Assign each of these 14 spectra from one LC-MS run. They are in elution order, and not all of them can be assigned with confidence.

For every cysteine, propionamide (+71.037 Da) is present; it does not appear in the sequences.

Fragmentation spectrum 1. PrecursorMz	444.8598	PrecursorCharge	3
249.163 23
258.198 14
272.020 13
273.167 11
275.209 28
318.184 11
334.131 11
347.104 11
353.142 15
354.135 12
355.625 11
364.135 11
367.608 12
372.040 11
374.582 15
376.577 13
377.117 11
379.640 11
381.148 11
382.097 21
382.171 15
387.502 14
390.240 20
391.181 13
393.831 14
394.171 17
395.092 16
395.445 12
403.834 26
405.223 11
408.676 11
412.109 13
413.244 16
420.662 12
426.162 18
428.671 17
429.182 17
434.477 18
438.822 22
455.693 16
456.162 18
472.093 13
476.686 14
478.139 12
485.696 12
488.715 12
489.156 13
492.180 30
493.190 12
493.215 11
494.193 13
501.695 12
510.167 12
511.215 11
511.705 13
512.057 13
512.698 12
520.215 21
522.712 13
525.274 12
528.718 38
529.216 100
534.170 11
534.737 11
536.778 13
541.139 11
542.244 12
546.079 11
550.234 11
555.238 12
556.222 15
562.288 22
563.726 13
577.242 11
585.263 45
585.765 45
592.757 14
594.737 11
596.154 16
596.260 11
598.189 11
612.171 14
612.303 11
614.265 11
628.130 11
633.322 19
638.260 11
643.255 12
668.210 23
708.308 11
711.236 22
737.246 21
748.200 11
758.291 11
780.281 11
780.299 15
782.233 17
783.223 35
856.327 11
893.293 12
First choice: no peptide assigned
Measured neutral mass: 1331.558 Da

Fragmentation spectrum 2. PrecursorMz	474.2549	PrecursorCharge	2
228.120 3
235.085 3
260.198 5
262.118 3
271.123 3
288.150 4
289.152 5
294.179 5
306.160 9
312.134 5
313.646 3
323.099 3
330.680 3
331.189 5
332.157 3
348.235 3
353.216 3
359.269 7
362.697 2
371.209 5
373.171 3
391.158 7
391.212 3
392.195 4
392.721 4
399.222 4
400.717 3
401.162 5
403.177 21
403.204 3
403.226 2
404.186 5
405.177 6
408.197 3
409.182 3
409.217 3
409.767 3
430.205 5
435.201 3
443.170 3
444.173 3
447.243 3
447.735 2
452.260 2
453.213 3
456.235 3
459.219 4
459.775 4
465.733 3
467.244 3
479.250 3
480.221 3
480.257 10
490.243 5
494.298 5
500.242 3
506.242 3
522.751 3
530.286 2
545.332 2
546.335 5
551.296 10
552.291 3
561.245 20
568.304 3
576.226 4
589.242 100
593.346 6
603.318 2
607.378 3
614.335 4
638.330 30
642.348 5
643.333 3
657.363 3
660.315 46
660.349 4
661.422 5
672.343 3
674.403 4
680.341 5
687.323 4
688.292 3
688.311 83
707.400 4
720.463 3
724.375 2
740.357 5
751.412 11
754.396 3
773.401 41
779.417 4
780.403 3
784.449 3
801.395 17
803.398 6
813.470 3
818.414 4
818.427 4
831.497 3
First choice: MRDGEVIK (very likely, 90%)
Elemental formula: C39H70N12O13S
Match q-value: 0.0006
Measured neutral mass: 946.495 Da
Peptide ends: one end was not made by the enzyme
Matched peaks:
260.198: y2
359.269: y3
545.332: y5
330.680: y6++
288.150: b2
403.177: b3
589.242: b5
688.311: b6
801.395: b7
642.348: y6-H2O
643.333: y6-NH3
271.123: b2-NH3
443.170: b4-NH3
392.195: b7-H2O++
561.245: a5
660.315: a6
773.401: a7
399.222: int. GEVI

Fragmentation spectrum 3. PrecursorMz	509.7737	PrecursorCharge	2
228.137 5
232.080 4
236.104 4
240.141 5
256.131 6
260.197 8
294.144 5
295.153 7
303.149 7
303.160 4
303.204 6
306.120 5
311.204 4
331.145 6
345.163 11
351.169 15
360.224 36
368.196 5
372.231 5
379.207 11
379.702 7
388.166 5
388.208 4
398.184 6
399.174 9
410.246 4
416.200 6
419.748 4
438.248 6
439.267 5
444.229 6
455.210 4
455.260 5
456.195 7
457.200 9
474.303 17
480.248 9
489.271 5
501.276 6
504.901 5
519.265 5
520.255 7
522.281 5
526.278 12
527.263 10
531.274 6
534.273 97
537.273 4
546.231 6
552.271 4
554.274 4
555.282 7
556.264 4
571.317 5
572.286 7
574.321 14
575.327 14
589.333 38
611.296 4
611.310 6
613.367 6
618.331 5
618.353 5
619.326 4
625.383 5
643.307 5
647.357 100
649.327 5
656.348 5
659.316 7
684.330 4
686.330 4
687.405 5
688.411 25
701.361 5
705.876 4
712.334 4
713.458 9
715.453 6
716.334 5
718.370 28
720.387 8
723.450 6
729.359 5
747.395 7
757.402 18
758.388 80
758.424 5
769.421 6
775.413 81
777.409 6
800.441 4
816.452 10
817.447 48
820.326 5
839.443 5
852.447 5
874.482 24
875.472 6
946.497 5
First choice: GSVQLCGVGK (near certain, 99%)
Elemental formula: C42H75N13O14S
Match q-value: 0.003
Measured neutral mass: 1017.533 Da
Peptide ends: one end was not made by the enzyme
Matched peaks:
303.204: y3
360.224: y4
534.273: y5
647.357: y6
775.413: y7
388.208: y7++
874.482: y8
659.316: b6
716.334: b7
758.388: y7-NH3
379.702: y7-NH3++
331.145: int. CGV
388.166: int. CGVG
444.229: int. LCGV

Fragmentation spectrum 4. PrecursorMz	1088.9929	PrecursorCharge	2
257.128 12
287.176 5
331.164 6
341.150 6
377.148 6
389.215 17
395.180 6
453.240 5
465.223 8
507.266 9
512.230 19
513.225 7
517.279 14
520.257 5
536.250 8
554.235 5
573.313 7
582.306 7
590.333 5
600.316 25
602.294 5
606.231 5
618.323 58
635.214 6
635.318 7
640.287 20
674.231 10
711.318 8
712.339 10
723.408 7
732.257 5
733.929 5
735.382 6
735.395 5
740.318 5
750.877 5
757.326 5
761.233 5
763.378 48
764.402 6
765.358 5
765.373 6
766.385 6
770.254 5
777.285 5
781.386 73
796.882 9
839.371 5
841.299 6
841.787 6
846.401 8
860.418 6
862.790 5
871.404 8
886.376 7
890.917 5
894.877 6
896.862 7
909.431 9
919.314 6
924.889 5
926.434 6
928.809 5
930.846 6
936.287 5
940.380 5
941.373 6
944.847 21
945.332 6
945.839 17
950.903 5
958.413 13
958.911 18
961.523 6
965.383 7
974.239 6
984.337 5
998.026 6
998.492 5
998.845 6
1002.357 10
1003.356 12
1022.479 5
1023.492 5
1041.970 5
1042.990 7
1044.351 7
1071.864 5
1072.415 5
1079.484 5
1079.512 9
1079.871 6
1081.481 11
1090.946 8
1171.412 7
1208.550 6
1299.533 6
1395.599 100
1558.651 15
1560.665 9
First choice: FIQQTYPSGGEEQAQYCR via the M+1 peak (very likely, 90%)
Elemental formula: C94H138N26O32S
Measured neutral mass: 2175.971 Da (M+1 peak)
Matched peaks:
512.230: y3
640.287: y4
711.318: y5
839.371: y6
1395.599: y12
1558.651: y13
958.413: y16++
389.215: b3
517.279: b4
618.323: b5
781.386: b6
1022.479: b9
1079.512: b10
1208.550: b11
600.316: b5-H2O
763.378: b6-H2O
860.418: b7-H2O
1079.484: prec-H2O++
958.911: y16++ M+1

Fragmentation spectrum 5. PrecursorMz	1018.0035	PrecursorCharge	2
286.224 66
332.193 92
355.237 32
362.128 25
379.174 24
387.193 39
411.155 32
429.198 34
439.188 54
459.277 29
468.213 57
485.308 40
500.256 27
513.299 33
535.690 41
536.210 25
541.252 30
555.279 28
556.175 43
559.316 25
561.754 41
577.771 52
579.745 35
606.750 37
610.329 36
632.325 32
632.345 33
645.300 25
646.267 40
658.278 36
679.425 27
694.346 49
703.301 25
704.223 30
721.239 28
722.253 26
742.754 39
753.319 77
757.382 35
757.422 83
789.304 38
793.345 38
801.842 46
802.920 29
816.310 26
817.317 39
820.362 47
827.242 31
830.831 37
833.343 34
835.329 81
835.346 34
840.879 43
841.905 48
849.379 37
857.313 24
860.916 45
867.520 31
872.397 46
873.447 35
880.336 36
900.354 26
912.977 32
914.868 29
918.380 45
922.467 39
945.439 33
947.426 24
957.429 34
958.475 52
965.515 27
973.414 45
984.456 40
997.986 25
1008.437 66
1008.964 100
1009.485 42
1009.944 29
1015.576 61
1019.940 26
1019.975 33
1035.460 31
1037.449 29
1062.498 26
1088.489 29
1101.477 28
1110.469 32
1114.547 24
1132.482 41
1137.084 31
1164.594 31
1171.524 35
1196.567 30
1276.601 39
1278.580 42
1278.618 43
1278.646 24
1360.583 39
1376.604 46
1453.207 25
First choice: LQIASDEN(+0.98)YKDPTNLQGK (long shot, 35%)
Measured neutral mass: 2033.992 Da
Matched peaks:
332.193: y3
559.316: y5
757.422: y7
1278.646: y11
840.879: y15++
355.237: b3
513.299: b5
757.382: b7
872.397: b8
1035.460: b9
1278.580: b11
610.329: b6-H2O
485.308: a5
1009.485: prec-NH3++

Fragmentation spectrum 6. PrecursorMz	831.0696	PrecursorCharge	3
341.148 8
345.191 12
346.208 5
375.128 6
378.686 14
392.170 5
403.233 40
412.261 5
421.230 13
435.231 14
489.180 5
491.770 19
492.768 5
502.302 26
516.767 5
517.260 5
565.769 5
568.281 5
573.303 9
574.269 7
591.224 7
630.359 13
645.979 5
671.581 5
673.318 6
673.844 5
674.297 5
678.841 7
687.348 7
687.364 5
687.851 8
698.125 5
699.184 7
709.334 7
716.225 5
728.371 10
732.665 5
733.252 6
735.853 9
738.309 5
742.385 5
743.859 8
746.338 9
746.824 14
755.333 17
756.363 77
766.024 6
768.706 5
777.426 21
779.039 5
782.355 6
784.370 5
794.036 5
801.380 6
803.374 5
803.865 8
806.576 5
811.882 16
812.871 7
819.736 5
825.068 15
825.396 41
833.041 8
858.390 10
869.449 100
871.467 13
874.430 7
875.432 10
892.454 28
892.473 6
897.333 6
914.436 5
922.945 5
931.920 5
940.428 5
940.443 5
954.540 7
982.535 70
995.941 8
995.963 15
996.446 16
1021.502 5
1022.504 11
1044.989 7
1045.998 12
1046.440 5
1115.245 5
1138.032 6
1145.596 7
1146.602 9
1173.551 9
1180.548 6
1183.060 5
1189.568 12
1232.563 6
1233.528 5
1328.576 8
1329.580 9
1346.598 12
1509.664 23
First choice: TSRPENAIIYNNN(-17.03)EDFQVGQAK (toss-up, 45%) or TSRPENAIIYNN(-17.03)NEDFQVGQAK (long shot, 15%) or TSRPENAIIYN(-17.03)NNEDFQVGQAK (long shot, 10%)
Measured neutral mass: 2490.187 Da
Matched peaks under the best match:
346.208: y3
403.233: y4
502.302: y5
630.359: y6
777.426: y7
892.454: y8
1021.502: y9
1232.563: y11
1346.598: y12
1509.664: y13
755.333: y13++
811.882: y14++
345.191: b3
756.363: b7
378.686: b7++
869.449: b8
435.231: b8++
982.535: b9
491.770: b9++
1145.596: b10
573.303: b10++
687.348: b12++
735.853: b13++
1044.989: b18++
875.432: y8-NH3
1328.576: y12-H2O
1329.580: y12-NH3
746.338: y13-H2O++
746.824: y13-NH3++
803.374: y14-NH3++
678.841: b12-NH3++
728.371: a7
954.540: a9
825.068: prec-H2O+++
825.396: prec-NH3+++
341.148: int. PEN
687.851: b12++ M+1
1146.602: b10 M+1

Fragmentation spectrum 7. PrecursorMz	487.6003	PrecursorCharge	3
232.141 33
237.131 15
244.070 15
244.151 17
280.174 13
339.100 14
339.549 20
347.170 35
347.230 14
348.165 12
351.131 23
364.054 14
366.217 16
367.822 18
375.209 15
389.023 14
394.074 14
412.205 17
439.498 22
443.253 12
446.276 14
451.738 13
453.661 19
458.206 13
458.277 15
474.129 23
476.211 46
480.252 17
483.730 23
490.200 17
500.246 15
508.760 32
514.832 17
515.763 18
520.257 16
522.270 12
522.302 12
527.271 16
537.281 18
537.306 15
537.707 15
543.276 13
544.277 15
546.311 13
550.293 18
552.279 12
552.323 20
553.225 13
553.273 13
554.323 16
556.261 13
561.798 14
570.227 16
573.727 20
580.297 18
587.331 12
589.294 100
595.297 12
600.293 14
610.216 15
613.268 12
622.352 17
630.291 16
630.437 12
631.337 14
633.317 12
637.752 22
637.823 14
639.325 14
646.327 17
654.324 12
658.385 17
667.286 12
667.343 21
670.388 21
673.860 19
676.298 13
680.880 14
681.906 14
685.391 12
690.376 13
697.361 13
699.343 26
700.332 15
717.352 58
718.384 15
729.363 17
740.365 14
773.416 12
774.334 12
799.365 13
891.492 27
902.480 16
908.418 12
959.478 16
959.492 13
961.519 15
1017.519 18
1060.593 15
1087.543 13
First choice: LIFAGK(+114.03)QLEDGR (very likely, 85%)
Elemental formula: C65H105N17O21
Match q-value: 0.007
Measured neutral mass: 1459.779 Da
Matched peaks:
232.141: y2
347.170: y3
476.211: y4
589.294: y5
717.352: y6
959.478: y7
480.252: y7++
508.760: y8++
1087.543: y9
544.277: y9++
458.206: y4-H2O
699.343: y6-H2O
700.332: y6-NH3
500.246: y8-NH3++

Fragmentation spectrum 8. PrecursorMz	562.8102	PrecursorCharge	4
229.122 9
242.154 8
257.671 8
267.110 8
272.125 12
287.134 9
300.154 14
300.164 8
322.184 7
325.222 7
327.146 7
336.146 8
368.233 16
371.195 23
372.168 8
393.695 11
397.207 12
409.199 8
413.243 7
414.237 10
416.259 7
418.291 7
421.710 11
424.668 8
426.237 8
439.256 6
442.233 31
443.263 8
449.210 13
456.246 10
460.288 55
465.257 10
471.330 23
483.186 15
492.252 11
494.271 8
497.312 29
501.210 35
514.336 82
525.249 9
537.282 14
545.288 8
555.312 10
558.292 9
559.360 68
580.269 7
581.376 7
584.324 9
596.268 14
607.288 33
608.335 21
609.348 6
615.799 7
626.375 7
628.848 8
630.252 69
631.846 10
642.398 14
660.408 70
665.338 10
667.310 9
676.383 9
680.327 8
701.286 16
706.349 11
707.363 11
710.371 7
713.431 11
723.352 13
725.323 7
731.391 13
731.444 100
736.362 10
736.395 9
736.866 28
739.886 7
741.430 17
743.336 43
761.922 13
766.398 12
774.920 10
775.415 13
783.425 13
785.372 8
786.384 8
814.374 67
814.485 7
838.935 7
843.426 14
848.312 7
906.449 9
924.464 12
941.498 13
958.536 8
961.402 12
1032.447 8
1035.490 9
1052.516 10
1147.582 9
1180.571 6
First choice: no reliable match
Measured neutral mass: 2247.212 Da

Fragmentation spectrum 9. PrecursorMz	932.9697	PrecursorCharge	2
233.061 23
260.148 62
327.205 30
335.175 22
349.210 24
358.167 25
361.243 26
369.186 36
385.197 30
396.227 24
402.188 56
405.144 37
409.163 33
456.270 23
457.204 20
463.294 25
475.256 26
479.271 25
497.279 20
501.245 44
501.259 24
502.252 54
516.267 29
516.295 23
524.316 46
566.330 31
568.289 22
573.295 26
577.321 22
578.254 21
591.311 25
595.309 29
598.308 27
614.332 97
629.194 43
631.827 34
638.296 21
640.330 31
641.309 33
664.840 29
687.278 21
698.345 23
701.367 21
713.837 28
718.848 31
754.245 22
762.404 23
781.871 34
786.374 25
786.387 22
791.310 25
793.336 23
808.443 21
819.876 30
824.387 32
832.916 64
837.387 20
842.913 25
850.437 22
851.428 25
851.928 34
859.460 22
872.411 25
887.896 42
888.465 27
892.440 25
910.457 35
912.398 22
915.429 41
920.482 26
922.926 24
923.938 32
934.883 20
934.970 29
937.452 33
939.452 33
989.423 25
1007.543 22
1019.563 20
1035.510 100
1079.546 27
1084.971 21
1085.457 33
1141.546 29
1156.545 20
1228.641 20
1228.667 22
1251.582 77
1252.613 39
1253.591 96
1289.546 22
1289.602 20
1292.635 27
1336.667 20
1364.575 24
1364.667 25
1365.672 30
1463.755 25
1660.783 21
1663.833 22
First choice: CINVLSEVCGQDITTK (near certain, 99%)
Elemental formula: C77H133N21O28S2
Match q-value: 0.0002
Measured neutral mass: 1863.925 Da
Peptide ends: one end was not made by the enzyme
Matched peaks:
349.210: y3
577.321: y5
762.404: y7
1035.510: y9
1251.582: y11
1364.667: y12
1463.755: y13
402.188: b3
501.245: b4
614.332: b5
701.367: b6
260.148: a2
923.938: prec-H2O++
1365.672: y12 M+1

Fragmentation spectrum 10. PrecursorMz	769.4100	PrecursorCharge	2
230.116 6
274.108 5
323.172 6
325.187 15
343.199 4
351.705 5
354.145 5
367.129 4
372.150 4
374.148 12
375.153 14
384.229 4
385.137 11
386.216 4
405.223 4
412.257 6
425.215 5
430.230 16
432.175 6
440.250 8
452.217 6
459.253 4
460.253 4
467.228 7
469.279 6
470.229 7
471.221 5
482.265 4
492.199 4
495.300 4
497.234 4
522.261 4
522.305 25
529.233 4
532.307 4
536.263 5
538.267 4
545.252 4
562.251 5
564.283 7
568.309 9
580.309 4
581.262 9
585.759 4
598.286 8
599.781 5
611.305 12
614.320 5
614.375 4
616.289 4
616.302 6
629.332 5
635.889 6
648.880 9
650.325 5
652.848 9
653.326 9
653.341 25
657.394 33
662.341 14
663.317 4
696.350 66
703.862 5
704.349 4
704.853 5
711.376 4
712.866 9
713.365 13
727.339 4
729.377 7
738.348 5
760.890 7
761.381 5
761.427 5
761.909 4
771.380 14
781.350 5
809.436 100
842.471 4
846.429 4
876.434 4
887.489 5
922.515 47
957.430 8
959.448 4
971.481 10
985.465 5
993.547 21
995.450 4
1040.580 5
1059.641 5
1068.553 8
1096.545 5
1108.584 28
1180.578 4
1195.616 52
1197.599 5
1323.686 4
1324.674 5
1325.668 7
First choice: ITQSN(+0.98)AILCYIAR (near certain, 99%)
Elemental formula: C67H112N18O21S
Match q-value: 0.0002
Measured neutral mass: 1536.805 Da
Matched peaks:
522.305: y4
696.350: y5
809.436: y6
405.223: y6++
922.515: y7
993.547: y8
1108.584: y9
1195.616: y10
1323.686: y11
662.341: y11++
712.866: y12++
343.199: b3
430.230: b4
545.252: b5
616.289: b6
729.377: b7
842.471: b8
653.341: y11-H2O++
703.862: y12-H2O++
704.349: y12-NH3++
325.187: b3-H2O
598.286: b6-H2O
711.376: b7-H2O
760.890: prec-NH3++
230.116: int. TQ
432.175: int. TQSN(+0.98)
564.283: int. ILCY
704.853: y12-NH3++ M+1
713.365: y12++ M+1

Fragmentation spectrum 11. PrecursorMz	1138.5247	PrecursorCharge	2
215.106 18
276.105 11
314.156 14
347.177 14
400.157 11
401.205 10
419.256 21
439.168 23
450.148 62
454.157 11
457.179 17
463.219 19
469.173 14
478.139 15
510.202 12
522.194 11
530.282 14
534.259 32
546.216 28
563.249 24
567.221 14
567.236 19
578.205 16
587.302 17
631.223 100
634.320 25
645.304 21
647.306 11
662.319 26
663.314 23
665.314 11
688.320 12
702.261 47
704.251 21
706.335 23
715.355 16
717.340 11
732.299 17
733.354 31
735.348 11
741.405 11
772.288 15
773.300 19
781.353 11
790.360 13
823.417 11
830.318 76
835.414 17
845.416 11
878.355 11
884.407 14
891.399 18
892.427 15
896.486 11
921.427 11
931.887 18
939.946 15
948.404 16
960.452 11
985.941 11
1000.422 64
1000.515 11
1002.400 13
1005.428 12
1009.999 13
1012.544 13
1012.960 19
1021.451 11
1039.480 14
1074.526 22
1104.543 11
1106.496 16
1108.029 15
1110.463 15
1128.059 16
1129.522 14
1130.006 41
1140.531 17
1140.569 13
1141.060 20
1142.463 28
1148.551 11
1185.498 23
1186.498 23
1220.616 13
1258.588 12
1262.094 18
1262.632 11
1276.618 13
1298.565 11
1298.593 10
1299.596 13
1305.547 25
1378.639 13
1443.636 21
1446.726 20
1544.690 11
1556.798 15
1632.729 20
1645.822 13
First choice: QAFTDVATGSLGQGLGAACGM(+15.99)AY (very likely, 95%)
Elemental formula: C96H150N26O34S2
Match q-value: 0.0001
Measured neutral mass: 2275.035 Da
Peptide ends: one end was not made by the enzyme
Matched peaks:
400.157: y3
457.179: y4
631.223: y5
702.261: y6
773.300: y7
830.318: y8
1000.422: y10
1185.498: y12
1298.593: y13
347.177: b3
563.249: b5
662.319: b6
733.354: b7
1148.551: b12
1276.618: b13
1446.726: b15
1645.822: b18
439.168: y4-H2O
567.221: y5-CH4SO
1378.639: y15-CH4SO
546.216: b5-NH3
960.452: b10-H2O
1074.526: b11-NH3
634.320: a6
1129.522: prec-H2O++
1130.006: prec-NH3++
450.148: int. ACGM(+15.99)
463.219: int. FTDV
1186.498: y12 M+1
1299.596: y13 M+1

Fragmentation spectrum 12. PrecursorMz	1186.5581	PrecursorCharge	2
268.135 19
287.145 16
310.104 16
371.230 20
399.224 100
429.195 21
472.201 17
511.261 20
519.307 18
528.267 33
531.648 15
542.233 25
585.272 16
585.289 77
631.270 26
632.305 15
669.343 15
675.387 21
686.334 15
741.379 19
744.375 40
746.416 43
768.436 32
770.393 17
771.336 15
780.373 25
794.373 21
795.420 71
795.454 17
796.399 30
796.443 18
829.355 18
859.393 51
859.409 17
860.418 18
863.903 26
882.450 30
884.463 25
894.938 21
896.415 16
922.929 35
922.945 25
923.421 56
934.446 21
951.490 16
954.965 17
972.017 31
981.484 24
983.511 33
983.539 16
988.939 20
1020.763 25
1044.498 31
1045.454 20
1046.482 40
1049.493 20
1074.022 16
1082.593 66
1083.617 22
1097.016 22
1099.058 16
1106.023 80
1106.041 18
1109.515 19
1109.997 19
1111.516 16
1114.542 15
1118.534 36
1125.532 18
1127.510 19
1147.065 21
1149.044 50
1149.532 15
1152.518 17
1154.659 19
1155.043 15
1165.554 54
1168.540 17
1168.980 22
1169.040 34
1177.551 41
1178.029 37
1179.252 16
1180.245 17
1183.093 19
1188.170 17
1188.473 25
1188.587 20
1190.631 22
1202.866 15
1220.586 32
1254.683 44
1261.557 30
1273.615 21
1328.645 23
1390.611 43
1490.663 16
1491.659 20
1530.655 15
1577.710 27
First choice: GVEIEGPLSTETNWDIAHM(+15.99)ISG (very likely, 85%)
Elemental formula: C102H158N26O37S
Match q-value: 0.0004
Measured neutral mass: 2371.102 Da
Peptide ends: one end was not made by the enzyme
Matched peaks:
744.375: y7
859.393: y8
1490.663: y13
1577.710: y14
922.929: y17++
399.224: b4
528.267: b5
585.289: b6
795.420: b8
882.450: b9
983.511: b10
1149.044: b21++
542.233: y5-H2O
981.484: y9-CH4SO
1149.532: y21-NH3++
1097.016: b20-NH3++
371.230: a4
1177.551: prec-H2O++
1178.029: prec-NH3++
1491.659: y13 M+1

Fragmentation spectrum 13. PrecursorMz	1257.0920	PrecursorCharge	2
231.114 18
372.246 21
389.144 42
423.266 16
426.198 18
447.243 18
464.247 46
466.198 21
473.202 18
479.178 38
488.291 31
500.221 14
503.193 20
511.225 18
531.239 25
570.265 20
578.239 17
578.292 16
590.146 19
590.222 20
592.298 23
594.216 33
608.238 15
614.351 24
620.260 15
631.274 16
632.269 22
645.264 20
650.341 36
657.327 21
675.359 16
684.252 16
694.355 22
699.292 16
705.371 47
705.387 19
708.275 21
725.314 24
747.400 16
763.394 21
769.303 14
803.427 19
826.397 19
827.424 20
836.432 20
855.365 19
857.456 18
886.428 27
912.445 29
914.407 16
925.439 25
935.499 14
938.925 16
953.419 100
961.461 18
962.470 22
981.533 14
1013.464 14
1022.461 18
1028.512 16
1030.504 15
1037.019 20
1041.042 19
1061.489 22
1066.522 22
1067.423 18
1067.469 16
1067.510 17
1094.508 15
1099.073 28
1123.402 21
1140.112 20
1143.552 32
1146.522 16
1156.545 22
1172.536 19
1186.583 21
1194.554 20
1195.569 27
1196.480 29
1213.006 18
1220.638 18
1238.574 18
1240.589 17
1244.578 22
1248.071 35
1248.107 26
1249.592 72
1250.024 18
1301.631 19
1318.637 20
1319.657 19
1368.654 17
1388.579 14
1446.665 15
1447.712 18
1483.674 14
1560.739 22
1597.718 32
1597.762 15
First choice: none found
Measured neutral mass: 2512.169 Da

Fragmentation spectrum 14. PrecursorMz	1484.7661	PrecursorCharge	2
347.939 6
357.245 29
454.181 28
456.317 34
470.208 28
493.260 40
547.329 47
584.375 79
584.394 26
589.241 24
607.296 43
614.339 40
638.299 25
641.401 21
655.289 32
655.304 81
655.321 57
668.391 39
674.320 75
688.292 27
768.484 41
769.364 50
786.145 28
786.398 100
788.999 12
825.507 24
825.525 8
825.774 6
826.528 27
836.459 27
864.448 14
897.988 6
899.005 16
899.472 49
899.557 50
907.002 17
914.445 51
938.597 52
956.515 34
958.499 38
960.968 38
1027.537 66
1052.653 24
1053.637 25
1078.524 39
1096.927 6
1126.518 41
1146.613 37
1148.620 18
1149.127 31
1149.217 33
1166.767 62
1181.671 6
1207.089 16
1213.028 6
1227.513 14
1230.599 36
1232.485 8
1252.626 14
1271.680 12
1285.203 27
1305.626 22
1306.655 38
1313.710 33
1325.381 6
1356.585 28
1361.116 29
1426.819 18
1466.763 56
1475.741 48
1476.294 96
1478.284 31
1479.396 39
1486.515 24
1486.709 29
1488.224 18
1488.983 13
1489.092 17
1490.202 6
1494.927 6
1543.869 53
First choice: NEGVSSVLLGASNADQLMEN(+0.98)IGAIQVLPK (very likely, 85%)
Elemental formula: C127H214N34O45S
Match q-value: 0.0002
Measured neutral mass: 2967.518 Da
Matched peaks:
357.245: y3
456.317: y4
584.375: y5
768.484: y7
825.525: y8
938.597: y9
1053.637: y10
1313.710: y12
1426.819: y13
1148.620: y22++
1285.203: y25++
786.398: b8
899.472: b9
956.515: b10
1027.537: b11
655.304: b7-H2O
769.364: b8-NH3
1475.741: prec-H2O++
1149.127: y22++ M+1

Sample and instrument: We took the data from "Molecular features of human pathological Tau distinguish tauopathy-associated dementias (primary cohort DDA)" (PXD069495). Biological source: Homo sapiens. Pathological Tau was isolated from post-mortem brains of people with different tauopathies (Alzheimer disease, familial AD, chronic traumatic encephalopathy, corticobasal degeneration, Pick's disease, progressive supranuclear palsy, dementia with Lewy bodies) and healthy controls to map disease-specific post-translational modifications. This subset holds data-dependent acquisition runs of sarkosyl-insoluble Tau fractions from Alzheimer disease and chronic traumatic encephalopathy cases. Cortex homogenised, sarkosyl-insoluble fraction isolated by ultracentrifugation, FASP trypsin digestion with acrylamide alkylation, C18 desalting; nanoElute C18 90 min gradient on timsTOF Pro in DDA-PASEF mode. Sample details: material: cerebral cortex; clinical group: Alzheimer disease; extract: sarkosyl-insoluble fraction. Cleaved with trypsin. Spectra were acquired on timsTOF Pro.